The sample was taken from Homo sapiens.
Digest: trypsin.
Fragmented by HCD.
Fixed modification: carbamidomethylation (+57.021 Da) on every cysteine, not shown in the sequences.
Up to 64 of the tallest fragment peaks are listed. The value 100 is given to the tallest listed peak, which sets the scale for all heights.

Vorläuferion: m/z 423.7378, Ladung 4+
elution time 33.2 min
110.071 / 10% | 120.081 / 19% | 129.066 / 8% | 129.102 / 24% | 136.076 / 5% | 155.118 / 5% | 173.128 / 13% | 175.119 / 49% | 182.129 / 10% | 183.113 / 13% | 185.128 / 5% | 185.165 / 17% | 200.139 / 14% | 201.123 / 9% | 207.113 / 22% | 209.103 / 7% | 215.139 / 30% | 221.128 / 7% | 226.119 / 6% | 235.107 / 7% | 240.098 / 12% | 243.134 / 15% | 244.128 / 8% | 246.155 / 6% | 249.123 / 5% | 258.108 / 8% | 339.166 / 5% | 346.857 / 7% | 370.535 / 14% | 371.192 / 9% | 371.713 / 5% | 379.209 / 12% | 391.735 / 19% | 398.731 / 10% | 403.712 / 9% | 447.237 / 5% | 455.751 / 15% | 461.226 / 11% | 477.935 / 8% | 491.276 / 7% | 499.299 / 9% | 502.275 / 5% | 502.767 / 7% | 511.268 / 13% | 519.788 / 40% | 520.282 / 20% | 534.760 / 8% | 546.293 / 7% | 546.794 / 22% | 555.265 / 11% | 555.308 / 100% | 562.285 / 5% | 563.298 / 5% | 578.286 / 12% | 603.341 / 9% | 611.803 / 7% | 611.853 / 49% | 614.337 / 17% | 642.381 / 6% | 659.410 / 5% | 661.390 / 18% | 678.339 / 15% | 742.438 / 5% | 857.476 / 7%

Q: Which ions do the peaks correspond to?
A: 110.07 (Imm-H), 129.07 (internal-AG), 175.12 (y1), 185.13 (internal-IA), 215.14 (a2), 240.10 (internal-EQ-18), 243.13 (b2), 258.11 (internal-EQ), 346.86 (y10^3), 370.54 (y11^3), 371.19 (b3), 398.73 (y7^2), 447.24 (y8-17^2), 455.75 (y8^2), 491.28 (y9^2), 511.27 (y10-17^2), 519.79 (y10^2), 546.29 (y11-18^2), 546.79 (y11-17^2)

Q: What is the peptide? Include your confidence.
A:
1) LEQVIAGANHSGAIRR - 99%

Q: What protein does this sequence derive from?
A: Paraneoplastic antigen Ma1 (PNMA1, Q8ND90), residues 291 to 306.